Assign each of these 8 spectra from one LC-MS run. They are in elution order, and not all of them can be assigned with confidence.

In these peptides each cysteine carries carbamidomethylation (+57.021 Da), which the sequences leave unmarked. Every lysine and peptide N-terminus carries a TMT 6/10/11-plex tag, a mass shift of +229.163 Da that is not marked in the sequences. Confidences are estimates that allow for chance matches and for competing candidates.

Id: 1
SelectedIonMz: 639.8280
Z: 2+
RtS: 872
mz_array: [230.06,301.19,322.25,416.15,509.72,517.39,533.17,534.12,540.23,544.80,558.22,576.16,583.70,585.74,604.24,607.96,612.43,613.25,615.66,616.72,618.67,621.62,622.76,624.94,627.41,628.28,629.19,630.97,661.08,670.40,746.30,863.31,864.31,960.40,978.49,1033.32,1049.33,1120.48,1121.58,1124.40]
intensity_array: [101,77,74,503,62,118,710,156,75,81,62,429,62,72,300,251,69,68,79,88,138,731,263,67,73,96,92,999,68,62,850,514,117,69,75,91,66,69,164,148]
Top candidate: AN[Deamidated]SQDSLASR
Est. probability: 40%
Observed mass: 1277.641 Da
Fragment annotation:
| m/z | ion |
|---|---|
| 301.19 | b1 |
| 416.15 | b2 |
| 533.17 | y5 |
| 534.12 | y5 M+1 |
| 630.97 | p-H2O^2+ |
| 746.30 | b5 |
| 863.31 | y8 |
| 864.31 | y8 M+1 |
| 960.40 | y9-H2O |
| 978.49 | y9 |

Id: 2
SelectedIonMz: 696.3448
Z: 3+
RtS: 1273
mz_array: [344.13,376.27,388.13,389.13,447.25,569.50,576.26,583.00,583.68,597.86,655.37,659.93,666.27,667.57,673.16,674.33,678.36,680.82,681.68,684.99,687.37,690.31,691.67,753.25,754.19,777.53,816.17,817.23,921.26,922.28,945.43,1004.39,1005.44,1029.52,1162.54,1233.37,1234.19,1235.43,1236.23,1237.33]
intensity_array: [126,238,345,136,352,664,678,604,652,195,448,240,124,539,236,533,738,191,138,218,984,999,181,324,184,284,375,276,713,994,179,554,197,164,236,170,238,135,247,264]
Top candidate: GSNSDSPPGHPAPAPSPER with an M+1 precursor
Est. probability: 45%
Observed mass: 2086.013 Da (M+1 peak)
Fragment annotation:
| m/z | ion |
|---|---|
| 583.68 | b10^2+ |
| 597.86 | y12-H2O^2+ |
| 655.37 | y13^2+ |
| 667.57 | b12^2+ |
| 673.16 | b5-NH3 |
| 753.25 | y7 |
| 754.19 | y7 M+1 |
| 777.53 | b6 |
| 921.26 | y9 |

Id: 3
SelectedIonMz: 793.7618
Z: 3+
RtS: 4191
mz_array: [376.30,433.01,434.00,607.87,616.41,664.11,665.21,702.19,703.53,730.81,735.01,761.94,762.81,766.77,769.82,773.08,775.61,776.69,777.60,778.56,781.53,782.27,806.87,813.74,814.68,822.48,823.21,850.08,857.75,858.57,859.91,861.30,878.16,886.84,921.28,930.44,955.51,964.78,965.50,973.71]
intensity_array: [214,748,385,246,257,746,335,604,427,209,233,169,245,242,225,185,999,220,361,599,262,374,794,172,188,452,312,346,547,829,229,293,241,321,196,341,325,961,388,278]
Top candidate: QSSAVSASGNLNGGIAAGSSGK with an M+1 precursor
Est. probability: 85%
Chemical formula: C92[13C]8H170N28[15N]2O36; Monoisotopic mass: 2377.2603 Da; Bond coverage: 8 of 21; From protein: Set1/Ash2 histone methyltransferase complex subunit ASH2 (Ash2l, Q91X20); Observed mass: 2378.264 Da (M+1 peak)
Fragment annotation:
| m/z | ion |
|---|---|
| 376.30 | y1 |
| 433.01 | y2 |
| 616.41 | b11^2+ |
| 664.11 | y5 |
| 665.21 | y5 M+1 |
| 702.19 | b5 |
| 730.81 | b14^2+ |
| 735.01 | y6 |
| 822.48 | b16^2+ |
| 857.75 | b17^2+ |
| 886.84 | b18^2+ |
| 973.71 | b20^2+ |

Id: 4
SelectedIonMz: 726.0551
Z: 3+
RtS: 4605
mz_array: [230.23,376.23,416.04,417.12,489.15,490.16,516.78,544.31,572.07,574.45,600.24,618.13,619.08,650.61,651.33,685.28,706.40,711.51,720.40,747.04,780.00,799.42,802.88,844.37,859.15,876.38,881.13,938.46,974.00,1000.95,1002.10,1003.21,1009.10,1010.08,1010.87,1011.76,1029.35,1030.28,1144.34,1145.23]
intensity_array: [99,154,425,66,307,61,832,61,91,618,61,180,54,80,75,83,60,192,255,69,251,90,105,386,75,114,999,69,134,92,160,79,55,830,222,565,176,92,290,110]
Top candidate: AN[Deamidated]GVLNTEDREEEIK
Est. probability: 98%
Chemical formula: C86[13C]8H156N22[15N]2O34; Monoisotopic mass: 2175.1425 Da; Bond coverage: 12 of 14; Observed mass: 2175.143 Da
Fragment annotation:
| m/z | ion |
|---|---|
| 376.23 | y1 |
| 416.04 | b2 |
| 417.12 | b2 M+1 |
| 489.15 | y2 |
| 490.16 | y2 M+1 |
| 516.78 | y6^2+ |
| 572.07 | b4 |
| 574.45 | y7^2+ |
| 600.24 | y3-H2O |
| 618.13 | y3 |
| 619.08 | y3 M+1 |
| 650.61 | b10^2+ |
| 685.28 | b5 |
| 706.40 | b11-H2O^2+ |
| 747.04 | y4 |
| 780.00 | b12^2+ |
| 799.42 | b6 |
| 802.88 | y11^2+ |
| 844.37 | b13^2+ |
| 859.15 | y5-NH3 |
| 876.38 | y5 |
| 881.13 | y13^2+ |
| 938.46 | y14^2+ |
| 1029.35 | b8 |
| 1030.28 | b8 M+1 |
| 1144.34 | b9 |
| 1145.23 | b9 M+1 |

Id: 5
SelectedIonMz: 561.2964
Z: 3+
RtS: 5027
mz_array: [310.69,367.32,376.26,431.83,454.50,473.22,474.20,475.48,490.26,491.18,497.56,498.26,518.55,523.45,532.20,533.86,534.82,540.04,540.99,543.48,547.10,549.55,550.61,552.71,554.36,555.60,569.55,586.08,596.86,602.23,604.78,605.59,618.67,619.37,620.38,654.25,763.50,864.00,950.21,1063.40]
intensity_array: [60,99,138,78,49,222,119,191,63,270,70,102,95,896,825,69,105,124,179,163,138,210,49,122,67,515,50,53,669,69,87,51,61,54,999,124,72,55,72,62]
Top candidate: GSVEEMMSQPK with an M+1 precursor
Est. probability: 70%
Observed mass: 1680.867 Da (M+1 peak)
Fragment annotation:
| m/z | ion |
|---|---|
| 376.26 | y1 |
| 431.83 | b6^2+ |
| 473.22 | y2 or b3 |
| 475.48 | y6^2+ |
| 540.04 | y7^2+ |
| 540.99 | b8^2+ |
| 602.23 | b4 |
| 604.78 | y8^2+ or b9^2+ |
| 654.25 | y9^2+ |

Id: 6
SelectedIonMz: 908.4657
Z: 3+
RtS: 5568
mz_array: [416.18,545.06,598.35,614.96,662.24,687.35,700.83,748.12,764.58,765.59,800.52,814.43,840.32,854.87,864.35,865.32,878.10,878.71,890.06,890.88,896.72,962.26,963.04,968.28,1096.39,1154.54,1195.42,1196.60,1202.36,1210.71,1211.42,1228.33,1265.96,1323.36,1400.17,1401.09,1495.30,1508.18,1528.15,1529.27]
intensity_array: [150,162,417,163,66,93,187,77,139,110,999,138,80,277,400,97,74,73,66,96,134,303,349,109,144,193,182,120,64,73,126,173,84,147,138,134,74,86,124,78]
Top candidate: QNSQLPAQVQN[Deamidated]GPSQEELEIQR
Est. probability: 85%
Chemical formula: C111[13C]4H188N33[15N]O42; Monoisotopic mass: 2722.3725 Da; Bond coverage: 11 of 21; Observed mass: 2722.375 Da
Fragment annotation:
| m/z | ion |
|---|---|
| 416.18 | y3 |
| 545.06 | y4 |
| 598.35 | b9^2+ |
| 614.96 | y10^2+ |
| 662.24 | b10^2+ |
| 687.35 | b4 |
| 700.83 | y12^2+ |
| 748.12 | b12^2+ |
| 764.58 | y13^2+ |
| 800.52 | b5 |
| 814.43 | y14^2+ |
| 840.32 | b14^2+ |
| 878.10 | y15^2+ |
| 962.26 | y17^2+ |
| 968.28 | b7 |
| 1096.39 | b8 |
| 1154.54 | b19^2+ |
| 1195.42 | b9 |
| 1196.60 | b9 M+1 |
| 1210.71 | b20^2+ |
| 1228.33 | y10 |
| 1265.96 | b21-H2O^2+ |
| 1323.36 | b10 |
| 1495.30 | b12 |

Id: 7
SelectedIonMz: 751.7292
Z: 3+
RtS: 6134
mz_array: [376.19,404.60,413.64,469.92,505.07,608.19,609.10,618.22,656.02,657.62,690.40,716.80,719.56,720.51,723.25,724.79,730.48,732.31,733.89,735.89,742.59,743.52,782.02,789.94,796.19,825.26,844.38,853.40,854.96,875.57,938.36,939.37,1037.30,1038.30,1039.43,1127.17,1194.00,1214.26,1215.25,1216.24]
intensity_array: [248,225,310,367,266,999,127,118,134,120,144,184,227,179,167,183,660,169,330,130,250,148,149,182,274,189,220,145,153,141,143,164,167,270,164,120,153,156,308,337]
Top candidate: SPPQEGLVPSSALCISHSR with an M+2 precursor
Est. probability: 45%
Observed mass: 2252.166 Da (M+2 peak)
Fragment annotation:
| m/z | ion |
|---|---|
| 469.92 | b7^2+ |
| 608.19 | y11^2+ |
| 657.62 | y12^2+ |
| 690.40 | b12^2+ |
| 742.59 | y14^2+ |
| 825.26 | b6 |
| 938.36 | b7 |

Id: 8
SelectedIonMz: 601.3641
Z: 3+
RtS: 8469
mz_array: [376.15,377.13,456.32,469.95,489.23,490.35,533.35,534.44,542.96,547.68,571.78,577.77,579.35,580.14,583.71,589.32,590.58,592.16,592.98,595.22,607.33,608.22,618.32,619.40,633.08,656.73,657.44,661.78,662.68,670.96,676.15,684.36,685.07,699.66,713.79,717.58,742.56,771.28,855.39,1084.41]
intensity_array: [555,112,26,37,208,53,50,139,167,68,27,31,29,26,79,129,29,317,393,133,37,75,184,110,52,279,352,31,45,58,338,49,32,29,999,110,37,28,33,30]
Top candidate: LLPEATTEVEIK with an M+1 precursor
Est. probability: 90%
Chemical formula: C76[13C]8H143N15[15N]2O25; Monoisotopic mass: 1800.0650 Da; Bond coverage: 5 of 11; Observed mass: 1801.070 Da (M+1 peak)
Fragment annotation:
| m/z | ion |
|---|---|
| 376.15 | y1 |
| 377.13 | y1 M+1 |
| 456.32 | b2 |
| 489.23 | y2 |
| 490.35 | y2 M+1 |
| 542.96 | b8^2+ |
| 592.16 | b9^2+ |
| 595.22 | p-H2O^3+ |
| 618.32 | y3 |
| 656.73 | b10^2+ |
| 713.79 | b11^2+ |
| 717.58 | y4 |
| 1084.41 | b8 |

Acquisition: The study's record names Homo sapiens and Mus musculus. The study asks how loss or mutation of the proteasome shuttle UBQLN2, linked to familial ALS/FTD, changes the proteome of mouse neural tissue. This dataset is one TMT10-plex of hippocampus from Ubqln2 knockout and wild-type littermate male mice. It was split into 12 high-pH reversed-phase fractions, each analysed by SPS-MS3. Urea lysis, reduction/alkylation, methanol-chloroform precipitation, LysC/trypsin digestion, TMT10-plex labelling, basic-pH reversed-phase fractionation (12 fractions), nanoLC C18 with SPS-MS3 on an Orbitrap Fusion. Recorded for this sample: material: hippocampus; tmt channels: Ubqln2 knockout and wild type littermates mixed; method: TMT10-plex SPS-MS3, Orbitrap Fusion; fraction: 5. Proteolytic enzyme: trypsin. MS/MS fragmentation: CID. Expect fragment mass errors of up to 0.5 m/z.